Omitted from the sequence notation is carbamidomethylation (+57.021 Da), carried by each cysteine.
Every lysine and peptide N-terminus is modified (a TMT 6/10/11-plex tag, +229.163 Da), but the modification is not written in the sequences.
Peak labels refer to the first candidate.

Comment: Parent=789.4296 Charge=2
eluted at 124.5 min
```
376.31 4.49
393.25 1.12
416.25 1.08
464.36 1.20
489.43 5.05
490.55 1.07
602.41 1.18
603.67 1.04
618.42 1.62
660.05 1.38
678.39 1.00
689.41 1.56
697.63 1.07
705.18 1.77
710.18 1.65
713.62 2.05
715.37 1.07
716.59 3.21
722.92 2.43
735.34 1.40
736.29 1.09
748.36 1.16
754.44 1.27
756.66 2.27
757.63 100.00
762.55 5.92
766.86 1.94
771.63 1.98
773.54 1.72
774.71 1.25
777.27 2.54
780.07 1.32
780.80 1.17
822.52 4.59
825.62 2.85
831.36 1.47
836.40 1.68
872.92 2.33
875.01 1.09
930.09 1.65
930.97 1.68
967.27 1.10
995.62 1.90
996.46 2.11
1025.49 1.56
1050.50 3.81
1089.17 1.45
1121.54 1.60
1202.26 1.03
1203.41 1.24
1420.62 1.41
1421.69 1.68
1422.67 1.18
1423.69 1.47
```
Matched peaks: 489.43 -> y2; 376.31 -> y1; 490.55 -> y2 isotope
What it could be:
  YAM(+15.99)MFAELK (0.65)
  YAMM(+15.99)FAELK (0.25)
Too few site-determining ions to place the modification firmly.
Protein match: E3 ubiquitin-protein ligase HUWE1 (HUWE1, Q7Z6Z7) | Protein positions: 1791-1799 | Species: Homo sapiens | Observed mass: 1576.845 Da

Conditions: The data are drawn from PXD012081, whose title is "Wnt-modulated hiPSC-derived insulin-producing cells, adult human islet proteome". Organism of origin: Homo sapiens. Recorded for this sample: run type: fraction series; material: hiPSC-derived pancreatic endocrine cells and adult pancreatic islets (mixed in TMT pool); extract: basic pH reversed-phase peptide fraction. Proteins were digested with trypsin. Measured on Orbitrap Fusion (CID). The fragment scans are low resolution (about ±0.5 m/z).